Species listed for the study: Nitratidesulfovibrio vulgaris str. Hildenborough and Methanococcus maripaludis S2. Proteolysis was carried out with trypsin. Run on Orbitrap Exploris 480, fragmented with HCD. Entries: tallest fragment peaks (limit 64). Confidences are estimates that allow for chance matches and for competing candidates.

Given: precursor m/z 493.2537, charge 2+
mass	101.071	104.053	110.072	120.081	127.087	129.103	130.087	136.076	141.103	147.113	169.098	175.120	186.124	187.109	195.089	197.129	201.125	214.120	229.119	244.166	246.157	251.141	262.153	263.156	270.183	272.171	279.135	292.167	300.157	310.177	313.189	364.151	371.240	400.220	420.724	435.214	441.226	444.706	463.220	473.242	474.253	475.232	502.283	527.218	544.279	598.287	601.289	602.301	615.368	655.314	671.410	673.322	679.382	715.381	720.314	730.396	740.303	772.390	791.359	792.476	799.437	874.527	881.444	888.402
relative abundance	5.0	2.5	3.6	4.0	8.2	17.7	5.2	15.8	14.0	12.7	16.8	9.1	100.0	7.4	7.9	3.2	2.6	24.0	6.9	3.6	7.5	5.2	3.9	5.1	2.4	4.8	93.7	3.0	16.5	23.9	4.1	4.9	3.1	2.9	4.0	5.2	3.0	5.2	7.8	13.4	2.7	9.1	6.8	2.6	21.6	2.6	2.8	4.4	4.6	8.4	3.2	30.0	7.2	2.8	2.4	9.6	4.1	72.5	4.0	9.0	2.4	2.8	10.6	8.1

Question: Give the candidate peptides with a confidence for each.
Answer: NVVEAYYK (secure, 99%)

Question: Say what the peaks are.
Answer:
mz,ion
186.124,a2
772.390,y6
673.322,y5
214.120,b2
310.177,y2
544.279,y4
129.103,y1-H2O
300.157,int(VEA)
136.076,immonium Y
473.242,y3
147.113,y1
655.314,y5-H2O
463.220,int(VEAY)
229.119,int(VE)
130.087,y1-NH3
364.151,int(EAY)
313.189,b3
292.167,y2-H2O
527.218,int(EAYY)
201.125,int(VE-CO)

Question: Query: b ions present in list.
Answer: b2 and b3.

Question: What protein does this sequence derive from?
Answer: Response regulator (DVU_2770, Q727T4, Nitratidesulfovibrio vulgaris), residues 98 to 105.